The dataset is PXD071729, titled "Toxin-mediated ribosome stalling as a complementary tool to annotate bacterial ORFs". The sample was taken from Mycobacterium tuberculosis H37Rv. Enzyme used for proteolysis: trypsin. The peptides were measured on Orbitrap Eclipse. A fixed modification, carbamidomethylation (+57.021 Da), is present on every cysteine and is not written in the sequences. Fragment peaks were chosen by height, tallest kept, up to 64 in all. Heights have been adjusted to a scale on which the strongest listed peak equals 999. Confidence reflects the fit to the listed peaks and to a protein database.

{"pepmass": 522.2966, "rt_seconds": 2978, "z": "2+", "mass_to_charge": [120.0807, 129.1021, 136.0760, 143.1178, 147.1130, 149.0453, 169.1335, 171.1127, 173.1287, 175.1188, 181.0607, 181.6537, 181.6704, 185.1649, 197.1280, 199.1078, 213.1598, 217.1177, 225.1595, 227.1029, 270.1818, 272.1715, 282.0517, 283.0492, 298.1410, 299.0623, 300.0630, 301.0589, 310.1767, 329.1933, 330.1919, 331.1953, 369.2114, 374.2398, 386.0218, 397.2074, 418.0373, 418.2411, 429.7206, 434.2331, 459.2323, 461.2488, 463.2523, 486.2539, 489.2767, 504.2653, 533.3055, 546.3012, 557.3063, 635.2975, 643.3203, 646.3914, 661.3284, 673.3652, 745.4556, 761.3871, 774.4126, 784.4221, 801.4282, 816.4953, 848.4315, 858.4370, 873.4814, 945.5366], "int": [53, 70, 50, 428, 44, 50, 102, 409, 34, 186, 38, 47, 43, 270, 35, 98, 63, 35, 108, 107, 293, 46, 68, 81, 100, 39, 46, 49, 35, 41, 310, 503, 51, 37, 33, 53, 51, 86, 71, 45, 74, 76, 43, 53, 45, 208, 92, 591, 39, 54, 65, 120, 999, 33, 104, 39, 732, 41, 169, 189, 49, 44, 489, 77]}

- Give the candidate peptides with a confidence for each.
  AVVIDGAGSVR
Confidence: 99%

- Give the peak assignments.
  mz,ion
661.3284,y7
774.4126,y8
546.3012,y6
873.4814,y9
143.1178,a2
171.1127,b2
270.1818,b3
185.1649,int VI-CO
175.1188,y1
418.2411,y4
643.3203,y7-H2O
213.1598,int VI
489.2767,y5
Another precursor seems to contribute: PEAVIVSTAR (2+), giving b2 227.1029, b3 298.1410, b4 397.2074, y5 533.3055, y6 646.3914, y7 745.4556, y8 816.4953, y9 945.5366